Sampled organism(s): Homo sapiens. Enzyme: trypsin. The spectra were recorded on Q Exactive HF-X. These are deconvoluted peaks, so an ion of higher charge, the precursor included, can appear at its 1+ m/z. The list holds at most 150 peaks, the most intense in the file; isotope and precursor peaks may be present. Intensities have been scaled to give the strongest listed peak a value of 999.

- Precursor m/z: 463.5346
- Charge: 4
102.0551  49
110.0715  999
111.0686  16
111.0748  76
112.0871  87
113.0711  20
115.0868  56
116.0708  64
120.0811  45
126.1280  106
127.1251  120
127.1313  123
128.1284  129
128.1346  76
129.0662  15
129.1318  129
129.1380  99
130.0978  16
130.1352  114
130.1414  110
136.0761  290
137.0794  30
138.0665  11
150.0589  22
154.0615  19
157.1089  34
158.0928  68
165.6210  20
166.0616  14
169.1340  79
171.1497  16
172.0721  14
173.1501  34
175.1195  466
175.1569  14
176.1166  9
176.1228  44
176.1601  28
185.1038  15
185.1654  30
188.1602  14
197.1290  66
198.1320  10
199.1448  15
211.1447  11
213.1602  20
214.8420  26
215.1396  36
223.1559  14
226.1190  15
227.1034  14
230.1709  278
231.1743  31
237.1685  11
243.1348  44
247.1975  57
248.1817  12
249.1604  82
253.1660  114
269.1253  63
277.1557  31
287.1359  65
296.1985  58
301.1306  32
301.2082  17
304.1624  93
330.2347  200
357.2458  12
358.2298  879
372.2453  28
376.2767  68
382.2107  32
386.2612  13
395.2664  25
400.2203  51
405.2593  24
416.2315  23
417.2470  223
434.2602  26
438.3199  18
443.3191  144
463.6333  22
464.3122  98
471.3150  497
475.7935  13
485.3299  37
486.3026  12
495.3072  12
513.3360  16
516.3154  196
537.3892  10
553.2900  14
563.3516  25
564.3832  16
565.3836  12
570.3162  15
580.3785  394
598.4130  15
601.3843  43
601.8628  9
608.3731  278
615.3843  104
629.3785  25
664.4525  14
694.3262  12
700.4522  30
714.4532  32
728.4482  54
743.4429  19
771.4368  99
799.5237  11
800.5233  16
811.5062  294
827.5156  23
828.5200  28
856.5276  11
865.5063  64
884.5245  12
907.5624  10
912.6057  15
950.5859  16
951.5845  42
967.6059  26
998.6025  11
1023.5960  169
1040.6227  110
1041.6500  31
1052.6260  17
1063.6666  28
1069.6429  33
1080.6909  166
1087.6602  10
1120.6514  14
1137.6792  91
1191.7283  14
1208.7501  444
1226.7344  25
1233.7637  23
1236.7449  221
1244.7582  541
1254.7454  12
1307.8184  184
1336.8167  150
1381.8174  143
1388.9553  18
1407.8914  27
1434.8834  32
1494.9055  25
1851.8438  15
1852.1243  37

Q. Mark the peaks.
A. 175.1195 [y1 +R]; 304.1624 [y2 +E]; 417.2470 [y3 +L]; 516.3154 [y4 +V]; 615.3843 [y5 +V]; 714.4532 [y6 +V]; 811.5062 [y7 +P]; 967.6059 [y8 +R]; 1080.6909 [y9 +L]; 358.2298 [b1 +[TMT6plex]-Q]; 471.3150 [b2 +L]; 608.3731 [b3 +H]; 771.4368 [b4 +Y]; 884.5245 [b5 +L]; 1040.6227 [b6 +R]; 1137.6792 [b7 +P]; 1236.7449 [b8 +V]; 1434.8834 [b10 +VV]; 157.1089 [y1-18]; 158.0928 [y1-17]; 287.1359 [y2-17]; 400.2203 [y3-17]; 950.5859 [y8-17]; 475.7935 [y8-17^2]; 1063.6666 [y9-17]; 1226.7344 [y10-17]; 1023.5960 [b6-17]; 1120.6514 [b7-17]; 330.2347 [a1]; 443.3191 [a2]; 580.3785 [a3]; 743.4429 [a4]; 856.5276 [a5]; 1208.7501 [a8]; 169.1340 [internal PV-28]; 171.1497 [internal VV-28]; 185.1654 [internal VL-28]; 197.1290 [internal PV]; 199.1448 [internal VV]; 213.1602 [internal VL]; 215.1396 [internal LE-28]; 243.1348 [internal LE]; 249.1604 [internal YL-28]; 277.1557 [internal YL]; 296.1985 [internal PVV]; 301.1306 [internal HY]; 395.2664 [internal PVVV]; 570.3162 [internal HYLR]; 102.0551 [Imm-E]; 110.0715 [Imm-H]; 112.0871 [Imm-R-17]; 136.0761 [Imm-Y]; 230.1709 [intact tag]; 126.1280 [reporter]; 127.1251 [reporter]; 127.1313 [reporter]; 128.1284 [reporter]; 128.1346 [reporter]; 129.1318 [reporter]; 129.1380 [reporter]; 130.1352 [reporter]; 130.1414 [reporter]; 111.0748 [Imm-H iso1]; 137.0794 [Imm-Y iso1]; 176.1228 [y1 iso1]; 198.1320 [internal PV iso1]; 231.1743 [intact tag iso1]

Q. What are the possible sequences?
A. [TMT6plex]-QLHYLRPVVVLER
Match probability: 0.99